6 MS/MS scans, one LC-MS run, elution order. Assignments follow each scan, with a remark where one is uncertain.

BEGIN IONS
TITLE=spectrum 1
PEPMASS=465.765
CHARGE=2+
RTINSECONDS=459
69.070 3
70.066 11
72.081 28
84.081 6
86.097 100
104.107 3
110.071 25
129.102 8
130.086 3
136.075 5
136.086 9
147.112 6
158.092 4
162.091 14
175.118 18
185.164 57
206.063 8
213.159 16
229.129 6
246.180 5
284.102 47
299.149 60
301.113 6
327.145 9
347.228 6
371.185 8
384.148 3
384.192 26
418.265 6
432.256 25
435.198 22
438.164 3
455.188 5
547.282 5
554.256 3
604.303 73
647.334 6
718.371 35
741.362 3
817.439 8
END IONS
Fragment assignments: y1 at 147.112; y2 at 246.180; y3 at 347.228; y4 at 418.265; y6 at 647.334; y7 at 718.371; y8 at 817.439; b2 at 213.159; y1-18 at 129.102; y1-17 at 130.086; a2 at 185.164; AND internal at 301.113; immonium V at 72.081; immonium K-17 at 84.081; immonium L/I at 86.097
First choice: IVANDATVK
Match probability: 99%
Competing matches: -
Formula: C40H71N11O14
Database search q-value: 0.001
Protein: Methylcrotonoyl-CoA carboxylase beta chain, mitochondrial (Mccc2, Q3ULD5)
Residues whose order the peaks leave open: N4-D5

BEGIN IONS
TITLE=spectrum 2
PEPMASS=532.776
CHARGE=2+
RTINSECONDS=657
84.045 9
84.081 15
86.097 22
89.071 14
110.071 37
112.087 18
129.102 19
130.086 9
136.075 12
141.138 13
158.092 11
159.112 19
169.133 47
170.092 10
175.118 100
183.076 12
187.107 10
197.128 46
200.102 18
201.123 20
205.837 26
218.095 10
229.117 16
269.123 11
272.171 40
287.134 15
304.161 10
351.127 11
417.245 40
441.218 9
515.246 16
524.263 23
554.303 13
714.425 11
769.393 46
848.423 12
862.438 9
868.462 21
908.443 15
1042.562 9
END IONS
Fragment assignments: y1 at 175.118; y6 at 714.425; b2 at 200.102; b3 at 351.127; y1-17 at 158.092; y7-17 at 848.423; b2-17 at 183.076; parent-17^2+ at 524.263; immonium Q-17 at 84.045; immonium L/I at 86.097; immonium R-17 at 112.087
First choice: AQEIALQNR plus a sodium ion in place of a proton (+21.982 Da), site not determined
Match probability: 25%
Competing matches: KLRM(ox)DTER [5%]; none of these [70%]
The evidence is split between these peptides.

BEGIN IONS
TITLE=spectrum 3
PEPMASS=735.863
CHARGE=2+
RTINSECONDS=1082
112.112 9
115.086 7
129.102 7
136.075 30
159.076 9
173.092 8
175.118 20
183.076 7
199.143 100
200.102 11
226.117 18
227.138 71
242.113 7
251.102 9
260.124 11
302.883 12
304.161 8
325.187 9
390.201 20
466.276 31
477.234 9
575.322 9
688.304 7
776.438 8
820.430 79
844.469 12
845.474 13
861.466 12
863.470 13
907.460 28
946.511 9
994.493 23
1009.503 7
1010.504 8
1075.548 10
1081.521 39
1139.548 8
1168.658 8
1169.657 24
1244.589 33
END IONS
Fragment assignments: y1 at 175.118; y8 at 820.430; y9 at 907.460; y10 at 994.493; y11 at 1081.521; y12 at 1244.589; b2 at 227.138; b3 at 390.201; b4 at 477.234; a2 at 199.143; SPG internal at 242.113; YS internal at 251.102; immonium Y at 136.075
First choice: (+26)-SLYSSSPGGAYVTR
Match probability: 35%
Competing matches: none of these [65%]

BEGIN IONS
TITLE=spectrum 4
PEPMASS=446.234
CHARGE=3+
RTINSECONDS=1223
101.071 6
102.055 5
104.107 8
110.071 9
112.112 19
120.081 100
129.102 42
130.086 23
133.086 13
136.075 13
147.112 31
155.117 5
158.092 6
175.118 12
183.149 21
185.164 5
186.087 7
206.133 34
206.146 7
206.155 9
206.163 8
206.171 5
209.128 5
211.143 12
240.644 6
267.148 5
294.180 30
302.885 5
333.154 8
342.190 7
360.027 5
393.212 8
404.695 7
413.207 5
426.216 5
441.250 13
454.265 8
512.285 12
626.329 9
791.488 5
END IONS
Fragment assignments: y1 at 147.112; y2 at 294.180; y3 at 441.250; y4 at 512.285; y5 at 626.329; b2 at 211.143; b4 at 454.265; b8^2+ at 413.207; y1-18 at 129.102; y1-17 at 130.086; b8-17^2+ at 404.695; a1 at 112.112; a2 at 183.149; AN-28 internal at 158.092; AN internal at 186.087; NAF internal at 333.154; immonium E at 102.055; immonium F at 120.081
First choice: (+26)-IAKDEGANAFFK
Match probability: 85%
Competing matches: none of these [15%]
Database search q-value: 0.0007
Protein: ADP/ATP translocase 1 (Slc25a4, P48962)
Residues whose order the peaks leave open: I1-A2, K3-D4, E5-A7

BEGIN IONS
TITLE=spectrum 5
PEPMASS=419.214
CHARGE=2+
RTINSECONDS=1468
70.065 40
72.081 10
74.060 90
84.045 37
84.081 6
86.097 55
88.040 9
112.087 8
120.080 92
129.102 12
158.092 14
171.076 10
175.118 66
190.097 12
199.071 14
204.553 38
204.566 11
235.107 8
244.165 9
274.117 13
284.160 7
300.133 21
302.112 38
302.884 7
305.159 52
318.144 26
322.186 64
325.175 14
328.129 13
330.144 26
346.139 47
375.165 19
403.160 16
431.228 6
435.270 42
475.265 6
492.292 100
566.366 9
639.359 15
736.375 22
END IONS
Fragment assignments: y1 at 175.118; y2 at 322.186; y3 at 435.270; y4 at 492.292; y5 at 639.359; y6 at 736.375; b2 at 199.071; b3 at 346.139; b4 at 403.160; y1-17 at 158.092; y2-17 at 305.159; y4-17 at 475.265; b3-18 at 328.129; a1 at 74.060; a2 at 171.076; a3 at 318.144; a4 at 375.165; D(-h2o)FG internal at 302.112; immonium L/I at 86.097; immonium R-17 at 112.087; immonium F at 120.080
First choice: TD(-h2o)FGIFR
Match probability: 80%
Competing matches: T(-h2o)DFGIFR [5%]
These differ only in where the modification sits.
Protein: Methylcrotonoyl-CoA carboxylase beta chain, mitochondrial (Mccc2, Q3ULD5)

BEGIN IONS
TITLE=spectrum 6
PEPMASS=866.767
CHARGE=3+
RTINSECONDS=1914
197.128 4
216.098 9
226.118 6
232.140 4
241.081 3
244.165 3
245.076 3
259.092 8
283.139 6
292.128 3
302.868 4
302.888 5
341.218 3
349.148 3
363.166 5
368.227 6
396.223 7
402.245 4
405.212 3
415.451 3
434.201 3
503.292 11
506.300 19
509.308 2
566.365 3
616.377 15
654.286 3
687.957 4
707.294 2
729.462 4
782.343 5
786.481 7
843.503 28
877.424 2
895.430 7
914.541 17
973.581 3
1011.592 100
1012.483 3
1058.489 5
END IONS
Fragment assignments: y2 at 232.140; y4 at 402.245; y5 at 503.292; y6 at 616.377; y7 at 729.462; y8 at 786.481; y9 at 843.503; y10 at 914.541; y11 at 1011.592; y11^2+ at 506.300; b2 at 216.098; b3 at 363.166; b4 at 434.201; b6 at 654.286; b7 at 782.343; b8 at 895.430; b9 at 1058.489; b8-18 at 877.424; VP internal at 197.128; PAG internal at 226.118; EE-18 internal at 241.081; DE internal at 245.076; EE internal at 259.092; PAGG internal at 283.139; YQ internal at 292.128; GGII internal at 341.218; GYQ internal at 349.148; PAGGI internal at 396.223; YQL internal at 405.212; PAGGII internal at 509.308
First choice: SQFAGYQLYGDEEVPAGGIITGIGR
Match probability: 99%
Competing matches: -
Formula: C116H176N30O38
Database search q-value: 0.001
Protein: Methylcrotonoyl-CoA carboxylase beta chain, mitochondrial (Mccc2, Q3ULD5)
Residues whose order the peaks leave open: S1-Q2, G5-Y6, G10-V14, G22-I23, G24-R25

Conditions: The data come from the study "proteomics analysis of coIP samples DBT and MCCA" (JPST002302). Organism: Mus musculus. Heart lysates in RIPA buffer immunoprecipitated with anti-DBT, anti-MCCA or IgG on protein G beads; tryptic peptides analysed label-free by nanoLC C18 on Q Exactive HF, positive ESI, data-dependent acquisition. The sample: treatment: anti-MCCA antibody pull-down. Enzymatic digestion was performed using trypsin. Frag. method: HCD.